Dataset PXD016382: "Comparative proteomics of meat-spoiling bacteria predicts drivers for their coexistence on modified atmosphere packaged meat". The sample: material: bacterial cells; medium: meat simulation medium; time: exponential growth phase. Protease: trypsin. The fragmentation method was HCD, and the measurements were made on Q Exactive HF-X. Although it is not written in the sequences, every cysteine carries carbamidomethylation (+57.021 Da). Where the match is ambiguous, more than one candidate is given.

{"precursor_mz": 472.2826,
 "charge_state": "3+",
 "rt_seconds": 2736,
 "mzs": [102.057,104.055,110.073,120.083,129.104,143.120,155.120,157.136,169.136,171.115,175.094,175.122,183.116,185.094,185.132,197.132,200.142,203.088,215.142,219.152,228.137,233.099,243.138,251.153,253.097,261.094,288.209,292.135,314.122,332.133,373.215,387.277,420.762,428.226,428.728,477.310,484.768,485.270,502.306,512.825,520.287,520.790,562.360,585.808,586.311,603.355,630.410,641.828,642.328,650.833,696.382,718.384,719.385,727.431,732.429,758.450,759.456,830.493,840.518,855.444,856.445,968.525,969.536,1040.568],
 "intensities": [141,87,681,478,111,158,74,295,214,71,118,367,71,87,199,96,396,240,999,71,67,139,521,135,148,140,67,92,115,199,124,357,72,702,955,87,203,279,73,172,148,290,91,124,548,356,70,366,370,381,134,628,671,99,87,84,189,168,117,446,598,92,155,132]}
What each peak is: 727.43 [y7]; 840.52 [y8 +I]; 420.76 [y8²⁺]; 477.31 [y9²⁺ +I]; 512.83 [y10²⁺ +A]; 562.36 [y11²⁺ +V]; 292.14 [b3 +SGF]; 129.10 [y1-H2O]; 120.08 [imm F]
Proposed peptide: SGFVAIIGRPNVGK (0.90)
Formula: C64H107N19O17 | Mass error: +11.8 ppm | Share of listed intensity explained: 8% | Bonds covered: 5 of 13 | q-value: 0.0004 | Neutral mass: 1413.826 Da | Order not shown by the fragments: S1-F3, G8-K14
Probably co-isolated: IEMALHDTDVLR (3+, m/z 471.59): 175.12 [y1]; 243.14 [b2]; 288.21 [y2]; 387.28 [y3]; 502.31 [y4]; 603.36 [y5]; 718.38 [y6]; 855.44 [y7]; 968.53 [y8]